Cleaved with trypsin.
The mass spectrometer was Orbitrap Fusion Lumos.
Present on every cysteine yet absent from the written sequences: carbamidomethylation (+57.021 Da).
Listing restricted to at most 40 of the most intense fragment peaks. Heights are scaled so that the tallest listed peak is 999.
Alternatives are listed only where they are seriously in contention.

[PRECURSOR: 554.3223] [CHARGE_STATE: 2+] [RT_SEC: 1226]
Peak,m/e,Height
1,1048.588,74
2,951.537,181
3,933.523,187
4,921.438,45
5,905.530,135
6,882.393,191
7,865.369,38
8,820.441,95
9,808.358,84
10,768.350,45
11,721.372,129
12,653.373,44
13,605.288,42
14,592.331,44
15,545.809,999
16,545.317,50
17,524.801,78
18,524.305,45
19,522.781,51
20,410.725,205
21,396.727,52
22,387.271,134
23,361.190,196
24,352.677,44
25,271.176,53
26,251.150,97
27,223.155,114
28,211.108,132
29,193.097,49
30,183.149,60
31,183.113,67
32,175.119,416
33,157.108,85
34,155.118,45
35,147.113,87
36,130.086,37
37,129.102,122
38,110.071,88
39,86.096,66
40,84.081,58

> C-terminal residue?
R = arginine.

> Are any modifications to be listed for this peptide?
The answer is no.

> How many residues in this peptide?
9 residues long.

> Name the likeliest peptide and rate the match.
1) RGQLHEVIR [almost certain]

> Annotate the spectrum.
y1 = 175.119, y3 = 387.271, y5 = 653.373, y8 = 951.537, b5 = 592.331, b6 = 721.372, b6 2+ = 361.190, b7 = 820.441, b7 2+ = 410.725, b8 = 933.523, y1-H2O = 157.108, y2-NH3 = 271.176, b6-NH3 2+ = 352.677, a8 = 905.530, p-H2O 2+ = 545.317, p-NH3 2+ = 545.809, int. LH-CO = 223.155, int. LH = 251.150, immonium L/I = 86.096, immonium H = 110.071

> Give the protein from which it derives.
starch synthase (CTM50_01900, A0A1P8JNM6), residues 53 to 61; the same sequence is also encoded elsewhere (other genes: 4).

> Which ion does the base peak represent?
Ion p-NH3 2+ is the peak at m/z 545.809: the whole peptide after loss of ammonia.

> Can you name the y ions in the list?
y1, y3, y5 and y8.

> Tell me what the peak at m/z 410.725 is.
Peak at m/z 410.725, assigned b7 2+: the first 7 residues (RGQLHEV), charge 2+.